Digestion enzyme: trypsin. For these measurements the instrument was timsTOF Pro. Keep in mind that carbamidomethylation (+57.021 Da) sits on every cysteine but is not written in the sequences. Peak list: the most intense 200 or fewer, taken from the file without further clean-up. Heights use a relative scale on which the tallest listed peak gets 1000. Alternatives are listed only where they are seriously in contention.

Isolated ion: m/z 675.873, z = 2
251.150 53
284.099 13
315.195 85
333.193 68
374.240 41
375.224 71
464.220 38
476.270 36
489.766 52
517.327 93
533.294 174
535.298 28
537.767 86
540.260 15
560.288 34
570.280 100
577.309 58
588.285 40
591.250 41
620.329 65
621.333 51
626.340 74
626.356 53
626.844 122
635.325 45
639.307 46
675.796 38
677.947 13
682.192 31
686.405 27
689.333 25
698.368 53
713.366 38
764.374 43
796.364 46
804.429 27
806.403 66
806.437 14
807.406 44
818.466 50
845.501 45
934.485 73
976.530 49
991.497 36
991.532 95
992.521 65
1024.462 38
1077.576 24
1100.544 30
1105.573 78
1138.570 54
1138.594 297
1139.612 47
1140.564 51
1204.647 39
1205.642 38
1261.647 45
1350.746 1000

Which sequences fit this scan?
VLFGKWSGTEVK (0.99)

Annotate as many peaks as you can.
1350.746 = prec+, 1138.594 = y(10)+, 533.294 = y(5)+, 991.532 = y(9)+, 1105.573 = b(10)+, 626.340 = y(11)++, 934.485 = y(8)+, 375.224 = y(3)+, 333.193 = internal FGK, 806.403 = y(7)+, 620.329 = y(6)+, 621.333 = y(6)+ isotope, 818.466 = b(7)+, 976.530 = b(9)+, 807.406 = y(7)+ isotope, 1204.647 = b(11)+, 1205.642 = b(11)+ isotope, 476.270 = y(4)+, 1077.576 = a(10)+

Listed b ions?
b7, b9, b10 and b11.

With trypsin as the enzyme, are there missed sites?
The missed-cleavage count is 1, with no cut after K5.